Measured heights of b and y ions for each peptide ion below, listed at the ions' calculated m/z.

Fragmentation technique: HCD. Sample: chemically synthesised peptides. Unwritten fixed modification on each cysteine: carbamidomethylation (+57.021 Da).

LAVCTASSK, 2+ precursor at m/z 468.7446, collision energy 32
pk 147.113 70 (y_1)
pk 185.128 659 (b_2)
pk 234.145 60 (y_2)
pk 284.197 60 (b_3)
pk 321.177 220 (y_3)
pk 327.150 80 (y_6^2+)
pk 376.684 150 (y_7^2+)
pk 392.214 150 (y_4)
pk 493.262 430 (y_5)
pk 653.292 999 (y_6)
pk 752.361 999 (y_7)
pk 823.398 609 (y_8)

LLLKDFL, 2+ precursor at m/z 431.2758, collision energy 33
pk 132.102 170 (y_1)
pk 227.175 390 (b_2)
pk 279.170 60 (y_2)
pk 374.734 20 (y_6^2+)
pk 394.197 50 (y_3)
pk 522.292 639 (y_4)
pk 583.381 90 (b_5)
pk 635.376 999 (y_5)
pk 730.450 110 (b_6)
pk 748.460 300 (y_6)

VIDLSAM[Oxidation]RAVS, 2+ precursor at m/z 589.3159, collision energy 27
pk 106.050 20 (y_1)
pk 205.118 80 (y_2)
pk 213.160 599 (b_2)
pk 328.187 699 (b_3)
pk 369.184 10 (y_7^2+)
pk 425.726 30 (y_8^2+)
pk 432.257 50 (y_4)
pk 441.271 100 (b_4)
pk 451.742 250 (b_8^2+)
pk 487.260 430 (b_9^2+)
pk 528.303 50 (b_5)
pk 536.795 60 (b_10^2+)
pk 539.782 20 (y_10^2+)
pk 579.292 100 (y_5)
pk 599.340 10 (b_6)
pk 650.329 230 (y_6)
pk 737.361 589 (y_7)
pk 746.375 10 (b_7)
pk 850.445 210 (y_8)
pk 902.476 70 (b_8)
pk 965.472 999 (y_9)
pk 973.514 200 (b_9)
pk 1072.582 20 (b_10)
pk 1078.556 60 (y_10)

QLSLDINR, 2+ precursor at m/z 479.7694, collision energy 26
pk 175.119 65 (y_1)
pk 242.150 141 (b_2)
pk 289.162 174 (y_2)
pk 315.682 43 (y_5^2+)
pk 329.182 33 (b_3)
pk 359.198 54 (y_6^2+)
pk 402.246 391 (y_3)
pk 517.273 945 (y_4)
pk 630.357 250 (y_5)
pk 717.389 999 (y_6)
pk 830.473 65 (y_7)

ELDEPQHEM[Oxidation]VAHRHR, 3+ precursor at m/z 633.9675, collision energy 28
pk 175.119 100 (y_1)
pk 243.134 80 (b_2)
pk 303.173 20 (y_4^2+)
pk 358.161 40 (b_3)
pk 461.743 40 (y_7^2+)
pk 487.203 40 (b_4)
pk 526.264 60 (y_8^2+)
pk 594.794 140 (y_9^2+)
pk 658.823 60 (y_10^2+)
pk 707.349 999 (y_11^2+)
pk 771.871 220 (y_12^2+)
pk 829.384 739 (y_13^2+)
pk 863.392 40 (b_14^2+)
pk 885.926 20 (y_14^2+)

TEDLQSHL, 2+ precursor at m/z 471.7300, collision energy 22
pk 231.098 519 (b_2)
pk 269.161 30 (y_2)
pk 346.124 150 (b_3)
pk 356.193 90 (y_3)
pk 406.183 30 (b_7^2+)
pk 421.206 20 (y_7^2+)
pk 459.209 40 (b_4)
pk 484.251 120 (y_4)
pk 587.267 20 (b_5)
pk 597.336 140 (y_5)
pk 712.362 999 (y_6)
pk 841.405 100 (y_7)

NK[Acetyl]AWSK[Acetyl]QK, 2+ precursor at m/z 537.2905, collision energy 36
pk 147.113 210 (y_1)
pk 275.171 280 (y_2)
pk 285.156 999 (b_2)
pk 356.193 290 (b_3)
pk 445.277 280 (y_3)
pk 532.309 629 (y_4)
pk 542.272 40 (b_4)
pk 718.388 639 (y_5)
pk 789.425 759 (y_6)
pk 799.410 160 (b_6)

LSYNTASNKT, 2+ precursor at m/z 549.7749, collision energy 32
pk 120.066 110 (y_1)
pk 201.123 669 (b_2)
pk 248.160 200 (y_2)
pk 362.203 170 (y_3)
pk 364.187 20 (b_3)
pk 449.235 460 (y_4)
pk 449.717 80 (y_8^2+)
pk 478.230 60 (b_4)
pk 493.233 20 (y_9^2+)
pk 520.273 450 (y_5)
pk 579.277 50 (b_5)
pk 621.320 659 (y_6)
pk 650.314 20 (b_6)
pk 735.363 869 (y_7)
pk 898.427 909 (y_8)
pk 985.458 999 (y_9)

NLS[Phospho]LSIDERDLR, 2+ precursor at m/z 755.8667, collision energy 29
pk 175.119 70 (y_1)
pk 228.134 30 (b_2)
pk 288.203 999 (y_2)
pk 395.133 20 (b_3)
pk 402.204 20 (y_6^2+)
pk 403.230 20 (y_3)
pk 458.746 20 (y_7^2+)
pk 502.262 80 (y_8^2+)
pk 558.804 230 (y_9^2+)
pk 642.303 80 (y_10^2+)
pk 688.374 160 (y_5)
pk 803.401 20 (y_6)
pk 1003.517 30 (y_8)
pk 1108.503 50 (b_9)
pk 1223.530 100 (b_10)

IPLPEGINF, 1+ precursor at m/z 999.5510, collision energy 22
pk 211.144 10 (b_2)
pk 324.228 10 (b_3)
pk 421.281 10 (b_4)
pk 550.324 110 (b_5)
pk 607.345 110 (b_6)
pk 676.330 999 (y_6)
pk 720.429 350 (b_7)
pk 789.414 140 (y_7)
pk 834.472 180 (b_8)
pk 886.467 140 (y_8)

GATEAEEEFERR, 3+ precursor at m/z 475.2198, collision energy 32
pk 129.066 100 (b_2)
pk 166.114 40 (y_2^2+)
pk 175.119 90 (y_1)
pk 230.114 40 (b_3)
pk 304.169 70 (y_4^2+)
pk 331.220 90 (y_2)
pk 368.690 70 (y_5^2+)
pk 430.193 20 (b_5)
pk 433.212 150 (y_6^2+)
pk 497.733 170 (y_7^2+)
pk 533.252 999 (y_8^2+)
pk 597.773 500 (y_9^2+)
pk 607.331 20 (y_4)
pk 648.297 559 (y_10^2+)